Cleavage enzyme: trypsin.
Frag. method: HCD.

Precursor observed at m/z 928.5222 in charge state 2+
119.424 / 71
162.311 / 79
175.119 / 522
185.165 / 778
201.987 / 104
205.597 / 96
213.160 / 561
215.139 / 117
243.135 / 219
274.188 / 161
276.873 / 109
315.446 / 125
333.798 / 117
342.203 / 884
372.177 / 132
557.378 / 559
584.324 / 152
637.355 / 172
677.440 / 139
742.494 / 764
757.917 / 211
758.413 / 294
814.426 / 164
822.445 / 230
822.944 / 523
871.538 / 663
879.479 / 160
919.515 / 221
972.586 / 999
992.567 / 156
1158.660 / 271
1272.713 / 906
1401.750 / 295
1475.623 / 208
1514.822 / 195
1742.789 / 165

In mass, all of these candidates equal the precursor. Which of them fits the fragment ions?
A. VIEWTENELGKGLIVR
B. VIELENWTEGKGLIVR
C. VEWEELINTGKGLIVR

VIELENWTEGKGLIVR, candidate B. Matched b and y fragment ions: 9 for A, 15 for B and 4 for C.

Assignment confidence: almost certain
Assigned peaks:
* 175.119 = y1
* 274.188 = y2
* 557.378 = y5
* 742.494 = y7
* 871.538 = y8
* 972.586 = y9
* 1158.660 = y10
* 1272.713 = y11
* 1401.750 = y12
* 1514.822 = y13
* 757.917 = y13^2
* 822.445 = y14^2
* 213.160 = b2
* 342.203 = b3
* 584.324 = b5
* 185.165 = a2
* 919.515 = precursor-18^2
* 215.139 = internal IE-28
* 243.135 = internal IE
* 372.177 = internal ELE
* 758.413 = y13^2 iso1